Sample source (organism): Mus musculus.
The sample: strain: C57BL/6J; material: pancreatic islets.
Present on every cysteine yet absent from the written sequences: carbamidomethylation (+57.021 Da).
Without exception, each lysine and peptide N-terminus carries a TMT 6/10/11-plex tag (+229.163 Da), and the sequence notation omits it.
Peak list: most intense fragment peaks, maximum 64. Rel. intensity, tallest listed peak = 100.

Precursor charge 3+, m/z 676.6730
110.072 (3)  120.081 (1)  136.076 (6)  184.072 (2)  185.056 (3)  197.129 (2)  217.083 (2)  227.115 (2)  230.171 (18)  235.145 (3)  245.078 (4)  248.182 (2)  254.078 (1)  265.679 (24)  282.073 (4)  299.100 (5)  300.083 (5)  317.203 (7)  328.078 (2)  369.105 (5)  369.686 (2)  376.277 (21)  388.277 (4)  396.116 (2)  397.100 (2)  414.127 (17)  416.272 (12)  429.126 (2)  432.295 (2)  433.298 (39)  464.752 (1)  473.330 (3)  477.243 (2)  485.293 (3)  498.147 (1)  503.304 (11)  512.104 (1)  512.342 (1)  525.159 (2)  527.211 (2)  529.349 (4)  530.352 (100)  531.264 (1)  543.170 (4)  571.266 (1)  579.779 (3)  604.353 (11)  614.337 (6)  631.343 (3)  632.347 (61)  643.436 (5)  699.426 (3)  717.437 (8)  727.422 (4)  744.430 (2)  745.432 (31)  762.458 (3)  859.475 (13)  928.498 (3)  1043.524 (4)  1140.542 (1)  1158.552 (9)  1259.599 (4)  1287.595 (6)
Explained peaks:
y1 +K: 376.277
y2 +G: 433.298
y3 +P: 530.352
y3^2: 265.679
y4 +L: 643.436
y13^3: 571.266
b1 +S: 317.203
b2 +V: 416.272
b3 +S: 503.304
b4 +E: 632.347
b5 +I: 745.432
b6 +N: 859.475
y3-18: 512.342
b3-18: 485.293
b4-18: 614.337
b5-18: 727.422
b7-98: 928.498
b8-98: 1043.524
b9-98: 1158.552
b10-98: 1287.595
a2: 388.277
a4: 604.353
a5: 717.437
SE internal: 217.083
DE internal: 245.078
NS(ph)DD internal: 512.104
tag ion: 230.171
Putative peptide: SVSEINS(ph)DDELPGK
Reliability: 0.99
PTMs: phosphorylation on S7; Cleavages seen: 10 of 13; Taxon: Mus musculus; Observed mass: 2026.997 Da; Residues whose order the peaks leave open: S7-E10